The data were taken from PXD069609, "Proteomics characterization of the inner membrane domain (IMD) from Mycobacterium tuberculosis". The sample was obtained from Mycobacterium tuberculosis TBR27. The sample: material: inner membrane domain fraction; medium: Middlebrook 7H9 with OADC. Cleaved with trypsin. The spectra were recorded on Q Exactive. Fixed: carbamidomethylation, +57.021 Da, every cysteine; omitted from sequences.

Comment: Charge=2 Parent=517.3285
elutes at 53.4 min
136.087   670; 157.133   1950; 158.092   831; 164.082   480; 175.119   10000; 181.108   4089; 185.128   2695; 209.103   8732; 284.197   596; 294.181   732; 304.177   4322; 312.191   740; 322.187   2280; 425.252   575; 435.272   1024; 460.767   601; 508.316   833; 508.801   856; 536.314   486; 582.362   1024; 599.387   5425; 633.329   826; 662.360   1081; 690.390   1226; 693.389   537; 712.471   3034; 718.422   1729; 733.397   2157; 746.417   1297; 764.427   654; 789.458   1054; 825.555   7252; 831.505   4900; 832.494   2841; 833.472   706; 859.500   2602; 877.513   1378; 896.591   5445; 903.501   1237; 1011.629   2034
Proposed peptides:
#1 HALLPTLLR | 99%
Mods: none; Calculated monoisotopic mass: 1032.6444 Da; Intensity explained: 66%; Observed mass: 1032.642 Da; Order not shown by the fragments: P5-L8
Marked peaks:
  175.119 y1
  599.387 y5
  712.471 y6
  825.555 y7
  896.591 y8
  209.103 b2
  322.187 b3
  435.272 b4
  158.092 y1-NH3
  582.362 y5-NH3
  304.177 b3-H2O
  181.108 a2
  157.133 internal AL-CO
  185.128 internal AL
  294.181 internal LPT-H2O
  312.191 internal LPT